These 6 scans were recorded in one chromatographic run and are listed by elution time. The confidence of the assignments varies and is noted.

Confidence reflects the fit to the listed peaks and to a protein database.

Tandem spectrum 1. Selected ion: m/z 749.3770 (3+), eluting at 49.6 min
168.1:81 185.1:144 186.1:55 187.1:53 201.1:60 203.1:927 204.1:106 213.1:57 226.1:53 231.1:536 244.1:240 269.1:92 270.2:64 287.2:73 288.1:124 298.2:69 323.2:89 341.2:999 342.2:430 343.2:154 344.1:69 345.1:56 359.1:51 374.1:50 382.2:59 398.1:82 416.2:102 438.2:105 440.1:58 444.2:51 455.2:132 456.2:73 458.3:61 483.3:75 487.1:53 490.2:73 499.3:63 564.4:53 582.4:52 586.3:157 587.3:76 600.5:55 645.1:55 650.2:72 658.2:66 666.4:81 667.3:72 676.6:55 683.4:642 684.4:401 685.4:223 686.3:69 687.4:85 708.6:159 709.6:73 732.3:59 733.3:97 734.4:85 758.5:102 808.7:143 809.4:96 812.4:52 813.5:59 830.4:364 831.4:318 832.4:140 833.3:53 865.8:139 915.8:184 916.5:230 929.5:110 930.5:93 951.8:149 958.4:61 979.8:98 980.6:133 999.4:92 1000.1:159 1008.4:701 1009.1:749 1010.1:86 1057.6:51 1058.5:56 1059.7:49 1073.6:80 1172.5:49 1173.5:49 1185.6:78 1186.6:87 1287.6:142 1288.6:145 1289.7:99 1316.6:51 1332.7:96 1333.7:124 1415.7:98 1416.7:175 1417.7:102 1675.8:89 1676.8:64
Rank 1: TEGGATLTVKDDQ(+0.98)VFPMNPPK
Assignment confidence: doubtful
Alternative assignments: TEGGATLTVKDDQVFPMN(+0.98)PPK, doubtful; TEGGATLTVKDDQVFPMNPPK via the M+1 peak, doubtful
Labelled peaks (top candidate): 203.1 a2; 213.1 b2-H2O; 226.1 y2-H2O; 231.1 b2; 244.1 y2; 288.1 b3; 323.2 y3-H2O; 341.2 y3; 398.1 b5-H2O; 416.2 b5; 438.2 y4-NH3; 455.2 y4; 499.3 b6-H2O; 586.3 y5; 645.1 y11++; 666.4 y6-NH3; 683.4 y6; 758.5 y13++; 808.7 y14++; 830.4 y7 or b9; 865.8 y15++; 915.8 y16++; 929.5 y8; 951.8 y17++; 958.4 b10; 979.8 y18++; 1008.4 y19++; 1058.5 y9; 1073.6 b11; 1173.5 y10; 1288.6 y11; 1289.7 y11 iso1; 1416.7 y12 or b14

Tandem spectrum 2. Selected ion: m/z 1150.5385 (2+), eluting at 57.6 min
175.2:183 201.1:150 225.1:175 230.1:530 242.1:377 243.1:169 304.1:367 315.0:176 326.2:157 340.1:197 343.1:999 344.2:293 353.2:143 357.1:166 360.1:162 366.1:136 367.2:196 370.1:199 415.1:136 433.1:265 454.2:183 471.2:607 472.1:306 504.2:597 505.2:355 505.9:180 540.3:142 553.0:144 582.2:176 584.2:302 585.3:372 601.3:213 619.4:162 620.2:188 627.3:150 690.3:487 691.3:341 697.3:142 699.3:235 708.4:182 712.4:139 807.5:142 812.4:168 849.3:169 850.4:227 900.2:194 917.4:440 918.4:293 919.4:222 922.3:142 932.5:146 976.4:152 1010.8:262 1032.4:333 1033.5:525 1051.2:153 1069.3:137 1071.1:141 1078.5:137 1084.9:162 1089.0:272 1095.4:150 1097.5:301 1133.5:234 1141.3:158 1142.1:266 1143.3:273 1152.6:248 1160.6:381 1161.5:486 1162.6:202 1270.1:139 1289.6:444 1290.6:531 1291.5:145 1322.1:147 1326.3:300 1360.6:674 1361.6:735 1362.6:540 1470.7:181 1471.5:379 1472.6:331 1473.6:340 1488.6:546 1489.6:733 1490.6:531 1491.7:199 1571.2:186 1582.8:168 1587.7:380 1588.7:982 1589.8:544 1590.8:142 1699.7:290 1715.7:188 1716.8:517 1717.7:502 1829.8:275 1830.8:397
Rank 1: NDLQLQVQAEQ(+0.98)DNLADAEER
Assignment confidence: tentative
Alternative assignments: NDLQLQVQAEQDN(+0.98)LADAEER, doubtful; NDLQLQVQ(+0.98)AEQDNLADAEER, doubtful; NDLQLQ(+0.98)VQAEQDNLADAEER, doubtful
Localization is not certain.
From protein: Myosin-7 (MYH7, P12883); Residues: 885-904
Labelled peaks (top candidate): 175.2 y1; 230.1 b2; 304.1 y2; 326.2 b3-NH3; 343.1 b3; 415.1 y3-H2O; 433.1 y3; 454.2 b4-NH3; 471.2 b4; 504.2 y4; 584.2 b5; 601.3 y5-H2O; 619.4 y5; 690.3 y6; 712.4 b6; 917.4 y8; 918.4 y8 iso1; 1032.4 y9; 1161.5 y10; 1162.6 y10 iso1; 1290.6 y11; 1291.5 y11 iso1; 1361.6 y12; 1362.6 y12 iso1; 1489.6 y13; 1490.6 y13 iso1; 1582.8 a14; 1588.7 y14; 1589.8 y14 iso1; 1716.8 y15; 1717.7 y15 iso1; 1829.8 y16

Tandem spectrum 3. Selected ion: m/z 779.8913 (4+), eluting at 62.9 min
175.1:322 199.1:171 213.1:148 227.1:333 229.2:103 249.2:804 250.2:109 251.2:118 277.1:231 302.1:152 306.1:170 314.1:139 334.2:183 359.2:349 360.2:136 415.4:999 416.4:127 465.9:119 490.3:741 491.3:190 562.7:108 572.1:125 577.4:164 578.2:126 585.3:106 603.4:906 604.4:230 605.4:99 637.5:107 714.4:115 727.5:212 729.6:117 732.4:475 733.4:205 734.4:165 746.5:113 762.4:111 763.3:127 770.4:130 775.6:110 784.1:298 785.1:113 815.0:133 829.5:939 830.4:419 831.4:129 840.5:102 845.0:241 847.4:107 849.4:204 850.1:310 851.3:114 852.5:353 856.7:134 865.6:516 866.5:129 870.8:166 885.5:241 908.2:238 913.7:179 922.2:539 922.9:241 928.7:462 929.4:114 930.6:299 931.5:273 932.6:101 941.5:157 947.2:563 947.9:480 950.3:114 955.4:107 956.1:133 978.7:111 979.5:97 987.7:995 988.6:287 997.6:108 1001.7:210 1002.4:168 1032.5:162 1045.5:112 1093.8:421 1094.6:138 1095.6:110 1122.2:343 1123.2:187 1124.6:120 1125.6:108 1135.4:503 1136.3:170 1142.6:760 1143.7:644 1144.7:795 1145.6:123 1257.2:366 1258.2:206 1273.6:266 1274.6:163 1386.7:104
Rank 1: LYTEAWDKDKTQIHIMPDTPEIMLAR via the M+1 peak
Assignment confidence: tentative
Alternative assignments: LYTEAWDKDKTQ(+0.98)IHIMPDTPEIMLAR, doubtful
A deamidated peptide is hard to tell from a heavier isotope of the unmodified one.
Labelled peaks (top candidate): 175.1 y1; 229.2 y2-NH3; 249.2 a2; 277.1 b2; 302.1 y5++; 359.2 y3; 415.4 y7++; 465.9 y8++; 490.3 y4; 491.3 y4 iso1; 603.4 y5; 604.4 y5 iso1; 637.5 y11++; 714.4 y6-H2O; 732.4 y6; 733.4 y6 iso1; 762.4 y13++; 829.5 y7; 830.4 y7 iso1; 865.6 b14++; 922.2 b15++; 930.6 y8; 947.2 y24+++; 987.7 b16++; 997.6 y17++; 1045.5 y9; 1093.8 b18++; 1124.6 y10-H2O; 1142.6 y10; 1143.7 y10 iso1; 1257.2 b21++; 1273.6 y11; 1274.6 y11 iso1; 1386.7 y12

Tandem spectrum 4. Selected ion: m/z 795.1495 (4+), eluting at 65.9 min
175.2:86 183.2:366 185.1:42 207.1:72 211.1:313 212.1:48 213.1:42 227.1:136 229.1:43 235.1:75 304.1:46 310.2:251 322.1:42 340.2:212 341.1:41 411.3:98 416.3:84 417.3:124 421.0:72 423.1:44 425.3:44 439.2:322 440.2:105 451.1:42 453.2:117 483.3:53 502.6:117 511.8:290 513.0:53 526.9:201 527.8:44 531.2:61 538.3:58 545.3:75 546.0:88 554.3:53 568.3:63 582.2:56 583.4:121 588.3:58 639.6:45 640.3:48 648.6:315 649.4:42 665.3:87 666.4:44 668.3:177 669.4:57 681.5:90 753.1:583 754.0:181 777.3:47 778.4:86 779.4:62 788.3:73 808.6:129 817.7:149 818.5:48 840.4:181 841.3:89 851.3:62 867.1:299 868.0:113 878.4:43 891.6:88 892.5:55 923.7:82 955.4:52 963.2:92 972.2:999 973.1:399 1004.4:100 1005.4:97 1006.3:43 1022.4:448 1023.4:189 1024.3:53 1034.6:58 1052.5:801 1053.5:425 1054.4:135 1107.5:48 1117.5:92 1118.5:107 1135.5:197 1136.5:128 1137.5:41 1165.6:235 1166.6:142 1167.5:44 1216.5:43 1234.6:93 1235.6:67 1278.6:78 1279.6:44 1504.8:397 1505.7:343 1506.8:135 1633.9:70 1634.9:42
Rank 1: YASIC(+57.02)QQN(+0.98)GIVPIVEPEILPDGDHDLKR
Assignment confidence: leaning
Alternative assignments: YASIC(+57.02)QQNGIVPIVEPEILPDGDHDLKR via the M+1 peak, doubtful
Labelled peaks (top candidate): 175.2 y1; 207.1 a2; 235.1 b2; 304.1 b3-H2O; 322.1 b3; 416.3 y3; 526.9 y9++; 531.2 y4; 583.4 y10++; 648.6 y17+++; 668.3 y5; 669.4 y5 iso1; 681.5 y18+++; 753.1 y13++; 808.6 y14-H2O++; 817.7 y14++; 840.4 y7; 841.3 y7 iso1; 851.3 b7; 867.1 y15++; 923.7 y16++; 955.4 y8; 963.2 y17-H2O++; 972.2 y17++; 1034.6 y9-H2O; 1052.5 y9; 1053.5 y9 iso1; 1118.5 b10-H2O; 1165.6 y10; 1166.6 y10 iso1; 1278.6 y11; 1279.6 y11 iso1; 1504.8 y13; 1505.7 y13 iso1; 1633.9 y14; 1634.9 y14 iso1

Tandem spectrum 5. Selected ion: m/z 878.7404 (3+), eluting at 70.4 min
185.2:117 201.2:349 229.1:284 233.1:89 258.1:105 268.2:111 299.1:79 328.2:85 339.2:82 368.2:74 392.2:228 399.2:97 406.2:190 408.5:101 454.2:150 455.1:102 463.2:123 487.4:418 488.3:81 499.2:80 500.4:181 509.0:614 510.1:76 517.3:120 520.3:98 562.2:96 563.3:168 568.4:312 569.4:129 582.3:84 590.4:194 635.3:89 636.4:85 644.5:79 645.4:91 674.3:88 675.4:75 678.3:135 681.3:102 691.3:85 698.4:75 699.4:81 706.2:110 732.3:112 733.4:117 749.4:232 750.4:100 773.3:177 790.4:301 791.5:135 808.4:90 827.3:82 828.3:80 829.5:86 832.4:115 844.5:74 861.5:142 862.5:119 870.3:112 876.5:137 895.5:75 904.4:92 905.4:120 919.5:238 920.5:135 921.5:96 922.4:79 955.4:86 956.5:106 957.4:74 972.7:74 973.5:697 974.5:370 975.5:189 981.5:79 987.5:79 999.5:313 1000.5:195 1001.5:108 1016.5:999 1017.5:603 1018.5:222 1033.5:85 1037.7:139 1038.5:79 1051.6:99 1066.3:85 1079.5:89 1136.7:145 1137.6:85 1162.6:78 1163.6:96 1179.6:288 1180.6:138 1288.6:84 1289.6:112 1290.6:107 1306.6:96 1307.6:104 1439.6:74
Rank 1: DLYANNVMSGGTTMYPGIADR(+0.98)MQK
Assignment confidence: fairly confident
Alternative assignments: -
Bonds covered: 12 of 23; From protein: Actin, alpha skeletal muscle (ACTA1, P68133); Residues: 294-317
Labelled peaks: 201.2 a2; 229.1 b2; 258.1 y2-NH3; 392.2 b3; 406.2 y3; 463.2 b4; 509.0 y9++; 563.3 y4; 590.4 y10++; 674.3 b6-NH3; 678.3 y5; 691.3 b6; 732.3 y6-NH3; 749.4 y6; 750.4 y6 iso1; 773.3 b7-NH3; 790.4 b7; 791.5 b7 iso1; 844.5 y7-H2O; 904.4 b8-NH3; 919.5 y8; 920.5 y8 iso1; 972.7 y18++; 999.5 y9-NH3; 1000.5 y9-NH3 iso1; 1016.5 y9; 1017.5 y9 iso1; 1162.6 y10-NH3; 1179.6 y10

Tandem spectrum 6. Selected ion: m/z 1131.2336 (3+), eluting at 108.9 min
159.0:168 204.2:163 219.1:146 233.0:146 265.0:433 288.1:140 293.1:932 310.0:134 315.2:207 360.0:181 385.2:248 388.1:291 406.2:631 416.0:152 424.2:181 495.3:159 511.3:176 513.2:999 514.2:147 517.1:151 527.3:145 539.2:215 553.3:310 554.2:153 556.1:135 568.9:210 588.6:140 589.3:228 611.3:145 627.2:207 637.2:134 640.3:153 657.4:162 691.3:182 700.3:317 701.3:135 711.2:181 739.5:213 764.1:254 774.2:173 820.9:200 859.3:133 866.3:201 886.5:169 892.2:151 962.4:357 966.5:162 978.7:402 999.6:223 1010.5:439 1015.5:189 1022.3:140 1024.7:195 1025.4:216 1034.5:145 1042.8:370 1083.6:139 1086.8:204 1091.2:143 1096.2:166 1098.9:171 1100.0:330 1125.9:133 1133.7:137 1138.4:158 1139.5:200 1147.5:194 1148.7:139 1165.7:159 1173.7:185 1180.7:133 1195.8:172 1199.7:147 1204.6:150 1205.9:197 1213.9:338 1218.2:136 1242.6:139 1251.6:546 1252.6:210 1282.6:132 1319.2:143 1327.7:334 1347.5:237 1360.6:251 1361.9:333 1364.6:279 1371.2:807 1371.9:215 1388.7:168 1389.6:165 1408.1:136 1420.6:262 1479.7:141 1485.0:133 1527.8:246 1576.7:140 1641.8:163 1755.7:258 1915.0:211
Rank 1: EYIFVSNIDNLGATVDLYILNHLM(+15.99)NPPN(+0.98)GK
Assignment confidence: fairly confident
Alternative assignments: -
Bonds covered: 18 of 29; From protein: UTP--glucose-1-phosphate uridylyltransferase (UGP2, Q16851); Residues: 245-274
Labelled peaks: 204.2 y2; 265.0 a2; 293.1 b2; 406.2 b3; 495.3 y5-H2O; 513.2 y5; 514.2 y5 iso1; 553.3 b4; 554.2 b4 iso1; 627.2 y6; 739.5 b6; 774.2 y7; 820.9 y14++; 966.5 b8; 978.7 y17++; 1042.8 y19++; 1098.9 y20++; 1138.4 y10; 1213.9 y22++; 1251.6 y11; 1252.6 y11 iso1; 1364.6 y12; 1371.2 y25++; 1479.7 b26-H2O++; 1527.8 y13

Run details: Sample: Homo sapiens. Label-free proteomic profiling of healthy human skeletal muscle biopsies from two groups, to describe molecular differences in muscle under physiological conditions. The proteomes of the two groups were compared as part of a combined morphological, transcriptomic and proteomic study. Sample details: material: skeletal muscle biopsy; clinical group: healthy (no neuromuscular disorder); extract: whole tissue protein lysate, tryptic digest. The protein sample was treated with trypsin for digestion. Mass spectrometer: Orbitrap Fusion Lumos. Fragmentation method: HCD. Expect fragment mass errors of up to 0.5 m/z.